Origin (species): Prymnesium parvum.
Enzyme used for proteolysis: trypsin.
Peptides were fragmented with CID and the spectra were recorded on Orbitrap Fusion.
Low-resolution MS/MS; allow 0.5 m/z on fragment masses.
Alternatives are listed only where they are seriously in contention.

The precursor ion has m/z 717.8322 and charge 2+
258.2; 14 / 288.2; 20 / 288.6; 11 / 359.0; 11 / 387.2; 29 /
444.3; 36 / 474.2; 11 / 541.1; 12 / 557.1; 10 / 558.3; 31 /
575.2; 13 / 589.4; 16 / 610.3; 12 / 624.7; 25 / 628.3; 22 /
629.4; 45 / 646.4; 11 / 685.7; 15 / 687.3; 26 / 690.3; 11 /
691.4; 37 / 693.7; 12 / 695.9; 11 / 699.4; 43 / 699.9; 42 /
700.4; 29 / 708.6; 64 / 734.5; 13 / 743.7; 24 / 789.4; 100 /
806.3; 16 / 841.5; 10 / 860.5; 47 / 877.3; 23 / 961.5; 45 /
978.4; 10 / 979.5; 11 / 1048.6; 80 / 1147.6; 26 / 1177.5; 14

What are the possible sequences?
#1 GEAESTAC[Carbamidomethyl]ANGVLR (confidence 0.99)

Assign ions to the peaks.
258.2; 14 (b3) / 288.2; 20 (y2) / 288.6; 11 (?) / 359.0; 11 (?) / 387.2; 29 (b4 or y3) /
444.3; 36 (y4) / 474.2; 11 (b5) / 541.1; 12 (?) / 557.1; 10 (?) / 558.3; 31 (y5) /
575.2; 13 (b6) / 589.4; 16 (y11²⁺) / 610.3; 12 (?) / 624.7; 25 (y12²⁺) / 628.3; 22 (b7-H2O) /
629.4; 45 (y6) / 646.4; 11 (b7) / 685.7; 15 (?) / 687.3; 26 (?) / 690.3; 11 (?) /
691.4; 37 (?) / 693.7; 12 (?) / 695.9; 11 (?) / 699.4; 43 (?) / 699.9; 42 (?) /
700.4; 29 (?) / 708.6; 64 (p-H2O²⁺) / 734.5; 13 (?) / 743.7; 24 (?) / 789.4; 100 (y7) /
806.3; 16 (b8) / 841.5; 10 (?) / 860.5; 47 (y8) / 877.3; 23 (b9) / 961.5; 45 (y9) /
978.4; 10 (?) / 979.5; 11 (?) / 1048.6; 80 (y10) / 1147.6; 26 (b12) / 1177.5; 14 (y11)

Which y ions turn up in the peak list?
y2, y4, y5, y6, y7, y8, y9, y10, y11 and y12.

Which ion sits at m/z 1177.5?
The ion at m/z 1177.5 is y11, corresponding to the last 11 residues (ESTACANGVLR), charge 1+.

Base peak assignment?
Ion: y7. m/z: 789.4. Corresponds to the last 7 residues (CANGVLR), charge 1+.